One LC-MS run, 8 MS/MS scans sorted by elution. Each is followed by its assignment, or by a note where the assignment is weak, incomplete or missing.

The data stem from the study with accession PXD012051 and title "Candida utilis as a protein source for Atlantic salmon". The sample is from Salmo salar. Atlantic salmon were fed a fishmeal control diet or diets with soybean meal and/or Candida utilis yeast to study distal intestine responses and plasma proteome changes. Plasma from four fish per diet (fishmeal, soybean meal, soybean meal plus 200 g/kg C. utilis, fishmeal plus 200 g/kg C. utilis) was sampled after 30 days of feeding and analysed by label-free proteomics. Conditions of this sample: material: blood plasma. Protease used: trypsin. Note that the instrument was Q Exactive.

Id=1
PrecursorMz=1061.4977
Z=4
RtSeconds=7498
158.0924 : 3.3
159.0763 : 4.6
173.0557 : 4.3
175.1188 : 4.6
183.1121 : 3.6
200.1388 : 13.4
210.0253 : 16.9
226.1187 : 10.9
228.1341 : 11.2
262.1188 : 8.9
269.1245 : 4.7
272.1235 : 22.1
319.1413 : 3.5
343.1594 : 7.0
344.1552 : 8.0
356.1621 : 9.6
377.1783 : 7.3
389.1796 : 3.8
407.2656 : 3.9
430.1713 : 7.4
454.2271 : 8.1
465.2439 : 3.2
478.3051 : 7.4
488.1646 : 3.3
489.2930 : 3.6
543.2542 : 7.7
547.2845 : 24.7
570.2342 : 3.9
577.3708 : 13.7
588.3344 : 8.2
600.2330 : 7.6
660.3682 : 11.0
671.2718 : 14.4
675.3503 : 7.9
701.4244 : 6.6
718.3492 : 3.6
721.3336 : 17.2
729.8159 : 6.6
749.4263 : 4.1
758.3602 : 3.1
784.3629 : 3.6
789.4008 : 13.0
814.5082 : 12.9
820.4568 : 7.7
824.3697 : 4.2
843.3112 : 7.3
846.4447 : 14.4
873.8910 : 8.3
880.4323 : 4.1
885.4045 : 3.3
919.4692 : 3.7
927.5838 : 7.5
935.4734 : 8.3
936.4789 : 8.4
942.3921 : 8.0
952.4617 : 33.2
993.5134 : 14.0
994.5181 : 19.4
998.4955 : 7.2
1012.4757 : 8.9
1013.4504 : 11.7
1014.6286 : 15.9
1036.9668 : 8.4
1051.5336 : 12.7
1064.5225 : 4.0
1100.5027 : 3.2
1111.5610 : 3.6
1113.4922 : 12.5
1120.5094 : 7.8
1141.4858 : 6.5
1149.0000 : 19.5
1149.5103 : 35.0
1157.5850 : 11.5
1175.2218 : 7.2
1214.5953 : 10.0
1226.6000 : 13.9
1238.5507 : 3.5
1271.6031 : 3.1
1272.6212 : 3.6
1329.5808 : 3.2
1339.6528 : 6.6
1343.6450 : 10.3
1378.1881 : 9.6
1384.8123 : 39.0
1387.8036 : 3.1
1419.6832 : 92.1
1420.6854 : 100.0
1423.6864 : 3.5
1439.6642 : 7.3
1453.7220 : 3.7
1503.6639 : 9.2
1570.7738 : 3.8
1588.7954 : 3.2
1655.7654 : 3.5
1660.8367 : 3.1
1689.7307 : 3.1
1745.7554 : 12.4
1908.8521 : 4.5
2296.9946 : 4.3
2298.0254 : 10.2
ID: GTQGFNILTGEFVDHVLDPQYYGGQC(cam)EYVYNGEWRK via the M+3 peak
Conf.: probable
Competing matches: -
PTMs: carbamidomethylation on C26; Matched intensity: 20%; Bonds covered: 14 of 35; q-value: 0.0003; Protein: Complement component C8 alpha chain (c8a, A0A1S3LZ65); Protein positions: 184-219
Peak annotations: y18++ iso1 1149.5103, y7+ 952.4617, y18++ 1149.0000, y6+ 789.4008, y8+ 1051.5336, y14+ 1745.7554, y10+ 1343.6450, y9+ 1214.5953, y11+ 1503.6639, b19-NH3++ 1012.4757, b4+ 344.1552, y5+ 675.3503, b3-H2O+ 269.1245, b2+ 159.0763, y15+ 1908.8521, y18+ 2296.9946, b7+ 718.3492, y3+ 489.2930

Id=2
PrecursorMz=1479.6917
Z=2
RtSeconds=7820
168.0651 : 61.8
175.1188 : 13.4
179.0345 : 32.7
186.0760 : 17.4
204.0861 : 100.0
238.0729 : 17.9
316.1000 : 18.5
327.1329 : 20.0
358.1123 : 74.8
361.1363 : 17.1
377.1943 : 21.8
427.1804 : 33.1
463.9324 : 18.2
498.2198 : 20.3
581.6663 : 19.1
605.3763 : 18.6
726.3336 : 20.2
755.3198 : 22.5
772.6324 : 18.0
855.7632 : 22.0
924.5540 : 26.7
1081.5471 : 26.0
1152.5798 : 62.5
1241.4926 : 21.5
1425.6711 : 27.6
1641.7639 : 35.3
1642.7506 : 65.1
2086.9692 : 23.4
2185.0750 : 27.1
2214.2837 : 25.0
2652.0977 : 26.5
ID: QSEVAQEVNTMVSESADAVNQYTVAMR via the M+1 peak
Conf.: probable
Competing matches: -
PTMs: none; Matched intensity: 32%; Bonds covered: 7 of 26; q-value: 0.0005; Protein: Apolipoprotein A-IV (APOA4, B5XCQ3); Protein positions: 56-82
Peak annotations: y10+ 1152.5798, y15+ 1641.7639, b4-NH3+ 427.1804, y13+ 1425.6711, y9+ 1081.5471, y19+ 2086.9692, b7-NH3+ 755.3198, y3+ 377.1943, b5-NH3+ 498.2198, b3-H2O+ 327.1329, y1+ 175.1188

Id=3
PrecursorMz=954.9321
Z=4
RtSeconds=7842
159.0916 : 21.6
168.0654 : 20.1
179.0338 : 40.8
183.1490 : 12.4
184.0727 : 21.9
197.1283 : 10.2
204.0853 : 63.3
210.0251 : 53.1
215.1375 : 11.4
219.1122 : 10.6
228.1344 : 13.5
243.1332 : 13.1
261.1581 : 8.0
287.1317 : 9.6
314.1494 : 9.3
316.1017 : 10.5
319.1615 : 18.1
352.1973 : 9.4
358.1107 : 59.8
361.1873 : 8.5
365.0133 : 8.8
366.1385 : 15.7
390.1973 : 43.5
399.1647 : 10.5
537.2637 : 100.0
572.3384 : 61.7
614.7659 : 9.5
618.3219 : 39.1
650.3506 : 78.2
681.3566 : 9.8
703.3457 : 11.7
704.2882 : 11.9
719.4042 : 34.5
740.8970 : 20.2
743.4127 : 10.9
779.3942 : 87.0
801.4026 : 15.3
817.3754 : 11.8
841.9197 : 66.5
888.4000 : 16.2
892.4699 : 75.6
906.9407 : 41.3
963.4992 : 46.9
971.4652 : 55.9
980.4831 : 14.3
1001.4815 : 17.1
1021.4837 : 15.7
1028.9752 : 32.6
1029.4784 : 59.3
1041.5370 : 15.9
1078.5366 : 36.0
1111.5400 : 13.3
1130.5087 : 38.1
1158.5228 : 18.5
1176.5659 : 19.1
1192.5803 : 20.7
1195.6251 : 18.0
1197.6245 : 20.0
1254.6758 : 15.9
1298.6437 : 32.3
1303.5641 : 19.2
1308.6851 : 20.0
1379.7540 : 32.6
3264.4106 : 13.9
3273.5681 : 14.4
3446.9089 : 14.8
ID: C(cam)APPGHTLALTLTHLDMEDSDGC(cam)ENDALEIFADGK via the M+3 peak
Conf.: probable
Competing matches: -
PTMs: carbamidomethylation on C1 and carbamidomethylation on C23; Matched intensity: 28%; Bonds covered: 9 of 34; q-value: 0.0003; Protein: Mannan-binding lectin serine protease 2 (LOC106597909, A0A1S3QWE3); Protein positions: 43-77
Peak annotations: y5+ 537.2637, y7+ 779.3942, y6+ 650.3506, y8+ 892.4699, y9+ 963.4992, y4+ 390.1973, y10+ 1078.5366, y11+ 1192.5803, y3+ 319.1615, internal HTL 352.1973

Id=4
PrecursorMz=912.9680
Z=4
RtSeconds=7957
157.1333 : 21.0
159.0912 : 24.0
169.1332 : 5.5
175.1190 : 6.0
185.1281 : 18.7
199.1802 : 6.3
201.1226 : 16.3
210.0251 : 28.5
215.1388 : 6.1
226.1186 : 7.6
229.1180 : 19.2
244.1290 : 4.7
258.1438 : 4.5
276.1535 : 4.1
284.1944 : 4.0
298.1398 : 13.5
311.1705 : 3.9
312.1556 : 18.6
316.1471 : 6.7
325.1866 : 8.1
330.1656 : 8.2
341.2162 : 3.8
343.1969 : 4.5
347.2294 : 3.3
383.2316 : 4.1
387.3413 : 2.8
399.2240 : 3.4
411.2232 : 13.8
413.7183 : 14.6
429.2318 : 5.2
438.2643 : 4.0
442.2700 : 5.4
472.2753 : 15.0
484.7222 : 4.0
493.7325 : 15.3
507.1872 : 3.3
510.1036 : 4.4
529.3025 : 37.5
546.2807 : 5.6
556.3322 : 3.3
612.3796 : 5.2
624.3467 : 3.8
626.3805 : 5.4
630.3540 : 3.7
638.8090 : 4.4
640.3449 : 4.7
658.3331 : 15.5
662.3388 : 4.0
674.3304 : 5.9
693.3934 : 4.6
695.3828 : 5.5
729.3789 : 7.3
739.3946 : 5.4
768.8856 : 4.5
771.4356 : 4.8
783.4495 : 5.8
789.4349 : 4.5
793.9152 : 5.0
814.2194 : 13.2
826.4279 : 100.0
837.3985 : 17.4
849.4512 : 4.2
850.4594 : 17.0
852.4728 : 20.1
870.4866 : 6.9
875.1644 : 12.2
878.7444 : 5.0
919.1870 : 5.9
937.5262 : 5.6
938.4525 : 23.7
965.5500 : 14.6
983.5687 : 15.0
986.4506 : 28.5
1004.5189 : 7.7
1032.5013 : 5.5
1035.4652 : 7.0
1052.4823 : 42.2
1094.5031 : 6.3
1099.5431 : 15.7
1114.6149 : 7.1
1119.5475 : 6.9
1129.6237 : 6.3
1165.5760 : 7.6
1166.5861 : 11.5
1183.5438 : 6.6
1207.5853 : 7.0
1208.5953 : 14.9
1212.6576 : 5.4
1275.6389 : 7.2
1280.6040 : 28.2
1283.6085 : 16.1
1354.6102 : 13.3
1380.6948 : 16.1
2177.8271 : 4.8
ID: IDTVVQTLLVEAEGTQETVSHNALLC(cam)PAEGPVEK via the M+1 peak
Conf.: probable
Competing matches: IDTVVQTLLVEAEGTQETVSHN(deam)ALLC(cam)PAEGPVEK - outside chance
PTMs: carbamidomethylation on C26; Matched intensity: 51%; Bonds covered: 14 of 33; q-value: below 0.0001
Peak annotations (first sequence): y8+ 826.4279, y5+ 529.3025, y9+ 986.4506, internal AL-CO 157.1333, b8-H2O+ 852.4728, b2+ 229.1180, internal AL 185.1281, b3-H2O+ 312.1556, a2+ 201.1226, y13-NH3+ 1380.6948, y24++ 1283.6085, y10+ 1099.5431, y6+ 658.3331, y9++ 493.7325, b9+ 983.5687, y4+ 472.2753, y8++ 413.7183, b9-H2O+ 965.5500, b4-H2O+ 411.2232, internal PAE 298.1398, b3+ 330.1656, internal QTL-H2O 325.1866, y7+ 729.3789, b8+ 870.4866, internal DTV 316.1471, internal TL 215.1388, b7-H2O+ 739.3946, b4+ 429.2318, internal QTL 343.1969, y2-H2O+ 258.1438, y2+ 276.1535, y9-H2O++ 484.7222

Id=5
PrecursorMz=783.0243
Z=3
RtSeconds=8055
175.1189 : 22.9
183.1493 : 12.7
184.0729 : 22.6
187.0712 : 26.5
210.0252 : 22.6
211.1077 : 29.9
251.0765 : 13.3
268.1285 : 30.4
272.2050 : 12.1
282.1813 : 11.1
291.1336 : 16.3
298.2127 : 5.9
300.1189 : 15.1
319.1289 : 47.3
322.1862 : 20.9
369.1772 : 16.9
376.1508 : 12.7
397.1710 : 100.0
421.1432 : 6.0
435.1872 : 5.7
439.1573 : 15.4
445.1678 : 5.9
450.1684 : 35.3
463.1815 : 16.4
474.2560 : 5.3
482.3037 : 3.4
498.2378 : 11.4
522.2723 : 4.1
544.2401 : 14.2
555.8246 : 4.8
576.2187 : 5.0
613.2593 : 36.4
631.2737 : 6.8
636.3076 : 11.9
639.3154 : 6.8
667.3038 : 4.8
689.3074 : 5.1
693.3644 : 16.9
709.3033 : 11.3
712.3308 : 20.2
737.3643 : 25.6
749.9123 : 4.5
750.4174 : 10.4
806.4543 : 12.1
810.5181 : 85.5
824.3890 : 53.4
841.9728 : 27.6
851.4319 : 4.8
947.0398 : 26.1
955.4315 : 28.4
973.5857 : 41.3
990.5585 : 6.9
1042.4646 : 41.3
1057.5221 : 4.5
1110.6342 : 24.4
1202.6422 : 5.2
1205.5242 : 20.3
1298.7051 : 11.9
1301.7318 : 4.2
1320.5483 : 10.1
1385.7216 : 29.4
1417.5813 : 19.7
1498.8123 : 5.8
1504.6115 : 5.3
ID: LN(-nh3)GEFSVISPDYSMSTNAEFR
Conf.: favoured
Competing matches: -
Peak annotations: b4+ 397.1710, y7+ 824.3890, y9+ 1042.4646, b6-H2O+ 613.2593, b3+ 268.1285, b2+ 211.1077, y8+ 955.4315, internal GE 187.0712, y6+ 737.3643, y1+ 175.1189, y2+ 322.1862, y10+ 1205.5242, b7-H2O+ 712.3308, y12+ 1417.5813, y6++ 369.1772, internal SPDY 463.1815, internal SPD 300.1189, b5+ 544.2401, internal PDY 376.1508, y5+ 636.3076, y12++ 709.3033, y11+ 1320.5483, b6+ 631.2737, y13+ 1504.6115, y4+ 522.2723

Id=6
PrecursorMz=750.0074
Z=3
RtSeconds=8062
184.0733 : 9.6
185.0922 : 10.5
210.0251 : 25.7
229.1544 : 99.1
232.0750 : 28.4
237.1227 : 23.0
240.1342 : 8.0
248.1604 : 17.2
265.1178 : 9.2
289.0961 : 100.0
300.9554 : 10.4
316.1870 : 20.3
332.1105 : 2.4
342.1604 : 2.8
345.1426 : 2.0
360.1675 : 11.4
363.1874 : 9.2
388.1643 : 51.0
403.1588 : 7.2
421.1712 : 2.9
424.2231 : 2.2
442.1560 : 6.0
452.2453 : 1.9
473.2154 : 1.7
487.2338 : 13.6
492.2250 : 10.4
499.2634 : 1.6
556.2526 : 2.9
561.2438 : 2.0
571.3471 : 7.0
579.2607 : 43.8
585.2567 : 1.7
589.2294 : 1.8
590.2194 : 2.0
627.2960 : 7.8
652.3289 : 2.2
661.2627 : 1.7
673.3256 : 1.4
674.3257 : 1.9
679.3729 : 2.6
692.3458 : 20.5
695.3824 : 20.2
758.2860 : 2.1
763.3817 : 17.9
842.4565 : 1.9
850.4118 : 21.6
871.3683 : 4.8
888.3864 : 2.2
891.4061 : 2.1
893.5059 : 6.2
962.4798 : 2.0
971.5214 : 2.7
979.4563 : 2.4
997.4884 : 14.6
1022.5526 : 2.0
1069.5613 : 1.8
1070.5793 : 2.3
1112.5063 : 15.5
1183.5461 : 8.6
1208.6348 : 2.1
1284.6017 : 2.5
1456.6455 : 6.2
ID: (carb)-GMGVVSAFGDTADFSAISEDTK
Conf.: probable
Competing matches: -
PTMs: carbamylation on the N-terminus; Mass error: +0.1 ppm; Matched intensity: 56%; Bonds covered: 16 of 21; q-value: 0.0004; Protein: Alpha-1-antitrypsin homolog (LOC106608112, A0A1S3SAE4); Protein positions: 337-358
Peak annotations: b3+ 289.0961, b4+ 388.1643, y5+ 579.2607, b2+ 232.0750, y8+ 850.4118, y6+ 692.3458, y7+ 763.3817, y2+ 248.1604, y10+ 1112.5063, y9+ 997.4884, b5+ 487.2338, a4+ 360.1675, y4+ 492.2250, y3+ 363.1874, y11+ 1183.5461, b7-H2O+ 627.2960, y14+ 1456.6455, b6-H2O+ 556.2526, internal FGDT 421.1712, y12+ 1284.6017, internal SED 332.1105, internal GDTA 345.1426

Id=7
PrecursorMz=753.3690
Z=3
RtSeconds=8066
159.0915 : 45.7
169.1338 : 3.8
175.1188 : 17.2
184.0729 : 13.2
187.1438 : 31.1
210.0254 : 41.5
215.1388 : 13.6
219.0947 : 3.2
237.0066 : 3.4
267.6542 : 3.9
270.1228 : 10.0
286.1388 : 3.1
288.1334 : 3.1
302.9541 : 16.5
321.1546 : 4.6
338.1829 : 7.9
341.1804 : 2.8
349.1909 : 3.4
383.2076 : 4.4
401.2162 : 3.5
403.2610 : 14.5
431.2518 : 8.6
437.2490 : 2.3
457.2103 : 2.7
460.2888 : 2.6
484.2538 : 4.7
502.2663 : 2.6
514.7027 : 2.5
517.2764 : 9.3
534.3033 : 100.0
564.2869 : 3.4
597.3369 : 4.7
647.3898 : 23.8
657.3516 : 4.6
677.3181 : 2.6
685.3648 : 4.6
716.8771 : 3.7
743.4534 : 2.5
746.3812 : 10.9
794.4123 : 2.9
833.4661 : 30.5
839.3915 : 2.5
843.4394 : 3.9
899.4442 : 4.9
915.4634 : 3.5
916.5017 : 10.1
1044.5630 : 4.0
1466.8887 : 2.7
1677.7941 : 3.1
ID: TLWTIMEGTDQM(ox)WLPVYR via the M+2 peak
Conf.: probable
Competing matches: -
PTMs: oxidation on M12; Matched intensity: 68%; Bonds covered: 10 of 17; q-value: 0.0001; Protein: Phosphoglycerate mutase (LOC100194644, B5DGT9); Protein positions: 67-84
Peak annotations: y4+ 534.3033, imm(W) 159.0915, a2+ 187.1438, y6+ 833.4661, y5+ 647.3898, y1+ 175.1188, b2+ 215.1388, b6+ 746.3812, y7-CH4SO+ 916.5017, internal WT-H2O 270.1228, y4-NH3+ 517.2764, y2+ 338.1829, b4-H2O+ 484.2538, b5-H2O+ 597.3369, y2-NH3+ 321.1546, b3-H2O+ 383.2076, y8-CH4SO+ 1044.5630, y4++ 267.6542, b3+ 401.2162, internal WT 288.1334, b4+ 502.2663, y3+ 437.2490

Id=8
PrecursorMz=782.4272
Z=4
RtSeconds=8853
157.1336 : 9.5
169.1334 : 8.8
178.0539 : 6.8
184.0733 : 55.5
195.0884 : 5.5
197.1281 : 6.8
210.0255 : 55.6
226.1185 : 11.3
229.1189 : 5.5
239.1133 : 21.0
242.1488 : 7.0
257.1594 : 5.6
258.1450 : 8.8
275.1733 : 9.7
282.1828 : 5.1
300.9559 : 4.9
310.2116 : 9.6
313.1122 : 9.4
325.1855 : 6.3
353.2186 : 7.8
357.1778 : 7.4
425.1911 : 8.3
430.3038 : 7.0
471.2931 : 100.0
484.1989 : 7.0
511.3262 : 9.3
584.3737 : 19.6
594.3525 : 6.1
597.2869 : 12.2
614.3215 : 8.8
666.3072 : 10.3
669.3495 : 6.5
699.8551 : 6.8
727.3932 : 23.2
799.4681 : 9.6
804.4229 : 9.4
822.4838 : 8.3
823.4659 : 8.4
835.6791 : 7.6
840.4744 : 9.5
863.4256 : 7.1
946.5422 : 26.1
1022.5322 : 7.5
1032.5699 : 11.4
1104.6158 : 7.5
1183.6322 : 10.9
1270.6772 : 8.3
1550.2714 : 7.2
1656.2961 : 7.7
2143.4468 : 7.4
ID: AIDQSVLLLQPEQELSLDSVFSQLPVQK via the M+2 peak
Conf.: probable
Competing matches: -
PTMs: none; Matched intensity: 51%; Bonds covered: 9 of 27; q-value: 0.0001
Peak annotations: y4+ 471.2931, y8+ 946.5422, b7+ 727.3932, y5+ 584.3737, b6-NH3+ 597.2869, internal QP 226.1185, y2+ 275.1733, internal LPV 310.2116, y7+ 799.4681, a2+ 157.1336, b8+ 840.4744, internal PV-CO 169.1334, b6+ 614.3215, y2-NH3+ 258.1450, b8-NH3+ 823.4659, b8-H2O+ 822.4838, y18++ 1022.5322, internal IDQ 357.1778, internal LQ 242.1488, internal PV 197.1281, internal PVQ 325.1855, y2-H2O+ 257.1594, internal ID 229.1189